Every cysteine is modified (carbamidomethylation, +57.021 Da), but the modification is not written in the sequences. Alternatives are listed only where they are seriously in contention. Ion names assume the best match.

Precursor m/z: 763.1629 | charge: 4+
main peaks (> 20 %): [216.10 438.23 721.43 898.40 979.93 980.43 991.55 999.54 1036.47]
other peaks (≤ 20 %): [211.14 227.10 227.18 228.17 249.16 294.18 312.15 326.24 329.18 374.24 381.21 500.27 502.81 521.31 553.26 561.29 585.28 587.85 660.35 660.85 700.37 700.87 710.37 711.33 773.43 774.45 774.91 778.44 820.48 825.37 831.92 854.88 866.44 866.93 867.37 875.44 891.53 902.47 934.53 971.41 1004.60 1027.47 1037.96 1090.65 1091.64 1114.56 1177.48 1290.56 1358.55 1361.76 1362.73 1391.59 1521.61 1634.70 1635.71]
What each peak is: 374.24 -> y(4); 521.31 -> y(5); 721.43 -> y(7); 820.48 -> y(8); 934.53 -> y(9); 991.55 -> y(10); 227.18 -> b(2); 326.24 -> b(3); 660.85 -> b(12)++; 774.91 -> b(14)++; 831.92 -> b(15)++; 875.44 -> b(16)++; 228.17 -> y(2)-H2O; 866.44 -> b(16)-H2O++; 866.93 -> b(16)-NH3++
Best candidate: LIVKPPHDAAYDVENSPIVGNVSLFGAVK - high, 90%
Modified residues: none; Chemical formula: C140H221N35O41; Calculated monoisotopic mass: 3048.6284 Da; Intensity explained: 19%; Backbone bonds with an ion: 12 of 28; Taxon: Streptococcus mutans; Measured neutral mass: 3048.622 Da

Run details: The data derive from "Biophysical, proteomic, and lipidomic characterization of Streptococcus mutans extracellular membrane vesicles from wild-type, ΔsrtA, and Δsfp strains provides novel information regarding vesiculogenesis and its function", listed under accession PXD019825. Origin (species): Streptococcus mutans serotype C. Sample conditions: material: cytoplasmic membrane; medium: Terleckyj defined medium; genotype: srtA deletion. Proteins were digested with trypsin. Source instrument: Q Exactive HF.